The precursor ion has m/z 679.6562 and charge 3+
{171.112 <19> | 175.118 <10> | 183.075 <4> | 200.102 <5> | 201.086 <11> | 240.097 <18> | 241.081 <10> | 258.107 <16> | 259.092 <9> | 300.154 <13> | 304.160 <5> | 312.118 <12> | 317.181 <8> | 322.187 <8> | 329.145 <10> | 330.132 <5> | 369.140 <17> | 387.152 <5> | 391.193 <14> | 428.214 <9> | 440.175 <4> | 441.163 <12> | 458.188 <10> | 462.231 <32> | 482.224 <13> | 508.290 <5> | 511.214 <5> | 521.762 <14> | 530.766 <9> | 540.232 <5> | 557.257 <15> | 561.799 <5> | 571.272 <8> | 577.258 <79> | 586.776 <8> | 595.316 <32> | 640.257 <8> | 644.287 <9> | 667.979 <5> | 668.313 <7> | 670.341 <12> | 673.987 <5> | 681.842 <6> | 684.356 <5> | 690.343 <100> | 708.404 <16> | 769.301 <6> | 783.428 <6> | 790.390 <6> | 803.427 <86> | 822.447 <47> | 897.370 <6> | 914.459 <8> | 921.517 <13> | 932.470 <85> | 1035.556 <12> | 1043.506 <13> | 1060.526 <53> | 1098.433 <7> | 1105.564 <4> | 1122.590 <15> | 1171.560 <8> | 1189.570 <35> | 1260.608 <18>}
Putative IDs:
#1 QAEEAEEQSNVNLSK[+58.0055]FR: medium
Observed mass: 2035.947 Da
Labelled peaks: 175.118 [y1]; 322.187 [y2]; 508.290 [y3]; 595.316 [y4]; 708.404 [y5]; 822.447 [y6]; 921.517 [y7]; 1035.556 [y8]; 1122.590 [y9]; 561.799 [y9++]; 690.343 [y11++]; 790.390 [y13++]; 200.102 [b2]; 329.145 [b3]; 458.188 [b4]; 1105.564 [y9-NH3]; 681.842 [y11-NH3++]; 183.075 [b2-NH3]; 312.118 [b3-NH3]; 440.175 [b4-H2O]; 441.163 [b4-NH3]; 511.214 [b5-H2O]; 640.257 [b6-H2O]; 769.301 [b7-H2O]; 1098.433 [b10-H2O]; 673.987 [precursor-NH3+++]; 369.140 [int EEQ-H2O]; 387.152 [int EEQ]

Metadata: Source species: Sus scrofa. Sample conditions: material: vocal fold; treatment: decellularized. Enzymatic digestion was performed using trypsin. The measurements were made on Orbitrap Fusion.